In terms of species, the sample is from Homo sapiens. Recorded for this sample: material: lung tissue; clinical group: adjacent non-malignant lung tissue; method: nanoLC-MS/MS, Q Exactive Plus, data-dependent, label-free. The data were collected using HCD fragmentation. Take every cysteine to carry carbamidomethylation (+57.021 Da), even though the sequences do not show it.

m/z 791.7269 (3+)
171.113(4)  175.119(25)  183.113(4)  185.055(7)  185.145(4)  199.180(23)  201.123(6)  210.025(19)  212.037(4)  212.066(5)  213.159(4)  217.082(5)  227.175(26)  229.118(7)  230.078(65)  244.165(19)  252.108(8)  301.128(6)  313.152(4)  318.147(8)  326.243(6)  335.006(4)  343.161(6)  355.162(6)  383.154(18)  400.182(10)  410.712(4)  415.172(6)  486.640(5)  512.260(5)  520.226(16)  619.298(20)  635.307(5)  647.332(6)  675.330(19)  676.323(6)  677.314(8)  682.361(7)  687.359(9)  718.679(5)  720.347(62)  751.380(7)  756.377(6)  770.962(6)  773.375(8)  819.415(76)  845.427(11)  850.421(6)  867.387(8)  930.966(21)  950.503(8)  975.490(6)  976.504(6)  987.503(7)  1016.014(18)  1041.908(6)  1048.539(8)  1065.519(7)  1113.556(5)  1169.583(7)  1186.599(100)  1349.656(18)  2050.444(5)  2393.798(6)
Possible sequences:
1. NN[Deamidated]LGLFINHYPNGVVTVNCAR (favoured)
2. N[Deamidated]NLGLFINHYPNGVVTVNCAR (outside chance)
Too few site-determining ions to place the modification firmly.
Species: Homo sapiens
Neutral mass: 2372.159 Da
Fragment annotation (best match): 175.119 y1 +R; 520.226 y4 +NCA; 619.298 y5 +V; 720.347 y6 +T; 819.415 y7 +V; 975.490 y9 +GV; 1186.599 y11 +PN; 1349.656 y12 +Y; 675.330 y12^2; 930.966 y16^2; 987.503 y17^2 +L; 1016.014 y18^2 +G; 230.078 b2 +NN[Deamidated]; 343.161 b3 +L; 400.182 b4 +G; 252.108 y4-17^2; 212.066 b2-18; 383.154 b4-17; 1169.583 b10-18; 171.113 internal LG; 183.113 internal VT-18; 201.123 internal VT; 229.118 internal N[Deamidated]L; 301.128 internal HY; 415.172 internal NHY; 512.260 internal FINH